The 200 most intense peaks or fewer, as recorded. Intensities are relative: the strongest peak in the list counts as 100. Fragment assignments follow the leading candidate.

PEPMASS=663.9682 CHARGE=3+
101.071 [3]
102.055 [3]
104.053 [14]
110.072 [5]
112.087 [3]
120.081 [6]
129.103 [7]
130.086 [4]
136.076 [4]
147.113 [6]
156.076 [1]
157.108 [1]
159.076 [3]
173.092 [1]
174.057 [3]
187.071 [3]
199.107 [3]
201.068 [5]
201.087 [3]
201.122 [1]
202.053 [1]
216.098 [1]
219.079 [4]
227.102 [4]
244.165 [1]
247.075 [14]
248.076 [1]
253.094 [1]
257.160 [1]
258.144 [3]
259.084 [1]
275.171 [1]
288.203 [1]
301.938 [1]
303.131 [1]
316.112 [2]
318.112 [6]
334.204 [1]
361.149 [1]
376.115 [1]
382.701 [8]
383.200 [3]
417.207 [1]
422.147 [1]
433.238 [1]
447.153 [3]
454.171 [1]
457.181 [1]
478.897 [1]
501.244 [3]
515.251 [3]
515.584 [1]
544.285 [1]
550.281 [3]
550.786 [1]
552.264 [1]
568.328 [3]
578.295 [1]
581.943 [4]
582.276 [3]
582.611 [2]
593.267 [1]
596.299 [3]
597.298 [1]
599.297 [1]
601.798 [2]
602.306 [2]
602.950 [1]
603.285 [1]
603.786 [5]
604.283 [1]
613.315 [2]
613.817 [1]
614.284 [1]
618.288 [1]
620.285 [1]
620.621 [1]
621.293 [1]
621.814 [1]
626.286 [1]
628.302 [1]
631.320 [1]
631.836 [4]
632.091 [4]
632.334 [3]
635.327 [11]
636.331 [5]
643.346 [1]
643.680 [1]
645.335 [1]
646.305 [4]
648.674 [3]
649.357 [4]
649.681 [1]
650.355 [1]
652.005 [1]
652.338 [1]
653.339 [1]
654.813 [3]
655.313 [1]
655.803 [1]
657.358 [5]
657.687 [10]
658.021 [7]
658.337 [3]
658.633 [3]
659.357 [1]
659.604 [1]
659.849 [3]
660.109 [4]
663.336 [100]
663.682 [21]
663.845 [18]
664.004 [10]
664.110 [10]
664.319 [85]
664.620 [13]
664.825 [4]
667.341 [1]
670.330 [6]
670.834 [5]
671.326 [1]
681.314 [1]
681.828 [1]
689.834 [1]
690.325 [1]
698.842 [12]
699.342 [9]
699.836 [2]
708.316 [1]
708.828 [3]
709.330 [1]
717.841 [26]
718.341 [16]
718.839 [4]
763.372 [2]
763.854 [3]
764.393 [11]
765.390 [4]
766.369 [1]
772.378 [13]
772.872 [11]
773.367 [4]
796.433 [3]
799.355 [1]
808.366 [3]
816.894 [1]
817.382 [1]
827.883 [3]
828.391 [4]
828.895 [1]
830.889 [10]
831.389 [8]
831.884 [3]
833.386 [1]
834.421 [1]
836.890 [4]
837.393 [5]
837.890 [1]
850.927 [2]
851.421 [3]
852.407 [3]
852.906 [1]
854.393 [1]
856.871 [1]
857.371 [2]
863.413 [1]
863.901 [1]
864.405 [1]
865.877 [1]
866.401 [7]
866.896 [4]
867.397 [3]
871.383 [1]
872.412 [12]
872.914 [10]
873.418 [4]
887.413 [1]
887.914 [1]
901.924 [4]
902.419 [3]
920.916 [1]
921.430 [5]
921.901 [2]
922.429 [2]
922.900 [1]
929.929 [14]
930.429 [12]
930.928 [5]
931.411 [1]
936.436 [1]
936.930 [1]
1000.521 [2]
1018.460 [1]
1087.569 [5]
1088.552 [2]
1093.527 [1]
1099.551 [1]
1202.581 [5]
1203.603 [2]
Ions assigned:
m/z 101.071: immonium Q
m/z 102.055: immonium E
m/z 104.053: immonium M
m/z 110.072: immonium H
m/z 112.087: immonium R-NH3
m/z 120.081: immonium F
m/z 129.103: y1-H2O+
m/z 130.086: y1-NH3+
m/z 147.113: y1+
m/z 159.076: internal-DA-CO
m/z 173.092: internal-AE-CO
m/z 187.071: internal-DA
m/z 201.087: internal-AE
m/z 219.079: a2+
m/z 247.075: b2+
m/z 248.076: b2+ iso1
m/z 253.094: internal-HD
m/z 257.160: y2-H2O+
m/z 258.144: y2-NH3+
m/z 275.171: y2+
m/z 316.112: internal-DAE
m/z 318.112: b3+
m/z 334.204: y5++
m/z 447.153: b4+
m/z 457.181: internal-FGHD
m/z 544.285: y9++
m/z 568.328: y4+
m/z 581.943: y15+++
m/z 582.276: y15+++ iso1
m/z 582.611: y15+++ iso2
m/z 601.798: y10++
m/z 620.285: y16+++
m/z 620.621: y16+++ iso1
m/z 670.330: y11++
m/z 670.834: y11++ iso1
m/z 689.834: y12-H2O++
m/z 690.325: y12-NH3++
m/z 698.842: y12++
m/z 699.342: y12++ iso1
m/z 763.372: y13-H2O++
m/z 763.854: y13-NH3++
m/z 772.378: y13++
m/z 772.872: y13++ iso1
m/z 773.367: y13++ iso2
m/z 796.433: y6+
m/z 827.883: y14-H2O++
m/z 828.391: y14-NH3++
m/z 828.895: y14-NH3++ iso1
m/z 836.890: y14++
m/z 837.393: y14++ iso1
m/z 837.890: y14++ iso2
m/z 863.413: y15-H2O++
m/z 863.901: y15-NH3++
m/z 864.405: y15-NH3++ iso1
m/z 872.412: y15++
m/z 872.914: y15++ iso1
m/z 873.418: y15++ iso2
m/z 920.916: y16-H2O++
m/z 921.430: y16-NH3++
m/z 929.929: y16++
m/z 930.429: y16++ iso1
m/z 930.928: y16++ iso2
m/z 1000.521: y8+
m/z 1087.569: y9+
m/z 1202.581: y10+
Potential peptides: {"MDAEFGHDSGFEVRHQK": "almost certain"}
Mods: none
Theoretical neutral mass: 1988.8799 Da
Mass error: +1.4 ppm
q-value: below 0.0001
Species: Mus musculus
Observed mass: 1988.883 Da
Order not shown by the fragments: G10-F11, R14-H15

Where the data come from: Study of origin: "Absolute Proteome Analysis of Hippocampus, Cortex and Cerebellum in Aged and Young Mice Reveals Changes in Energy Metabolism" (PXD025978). Species of origin: Mus musculus. Sample details: strain: C57BL/10J; extract: SDS lysate, MED FASP LysC and trypsin digest. The enzyme used for digestion was trypsin. Spectra were recorded on Q Exactive HF using HCD fragmentation.